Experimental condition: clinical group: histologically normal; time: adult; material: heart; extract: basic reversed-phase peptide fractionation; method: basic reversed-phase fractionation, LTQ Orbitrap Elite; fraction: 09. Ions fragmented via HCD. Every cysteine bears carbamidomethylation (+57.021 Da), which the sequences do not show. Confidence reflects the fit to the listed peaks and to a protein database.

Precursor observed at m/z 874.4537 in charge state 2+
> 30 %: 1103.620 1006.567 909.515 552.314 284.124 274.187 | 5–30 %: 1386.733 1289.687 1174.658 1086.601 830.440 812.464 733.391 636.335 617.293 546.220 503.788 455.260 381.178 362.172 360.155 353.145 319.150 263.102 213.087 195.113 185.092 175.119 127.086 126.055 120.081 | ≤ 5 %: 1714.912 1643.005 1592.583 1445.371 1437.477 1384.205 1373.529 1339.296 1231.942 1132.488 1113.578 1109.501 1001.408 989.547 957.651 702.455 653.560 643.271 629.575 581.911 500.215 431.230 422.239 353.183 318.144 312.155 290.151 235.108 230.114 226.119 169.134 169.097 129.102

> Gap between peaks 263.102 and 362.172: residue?
The step is 99.070; valine (V) has residue mass 99.068 and matches it.

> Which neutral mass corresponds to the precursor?
In daltons, 1746.893, from (m/z − 1.00728) × 2.

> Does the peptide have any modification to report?
No modifications to list.

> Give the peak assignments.
  175.12 y(1) +R
  274.19 y(2) +V
  812.46 y(7)
  909.52 y(8) +P
  455.26 y(8)++
  1006.57 y(9) +P
  503.79 y(9)++
  1103.62 y(10) +P
  552.31 y(10)++
  1174.66 y(11) +A
  1289.69 y(12) +D
  1386.73 y(13) +P
  263.10 b(2) +FD
  362.17 b(3) +V
  989.55 y(9)-NH3
  1086.60 y(10)-NH3
  636.34 y(12)-H2O++
  235.11 a(2)
  169.10 int AP
  185.09 int PD-CO
  195.11 int PP
  213.09 int PD
  284.12 int PDA
  312.16 int DVP
  381.18 int PDAP
  422.24 int PPNI
  120.08 imm(F)

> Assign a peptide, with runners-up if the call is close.
FDVPDAPPPPNIVDVR (almost certain)

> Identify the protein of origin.
Titin (TTN, Q8WZ42), residues 21100 to 21115.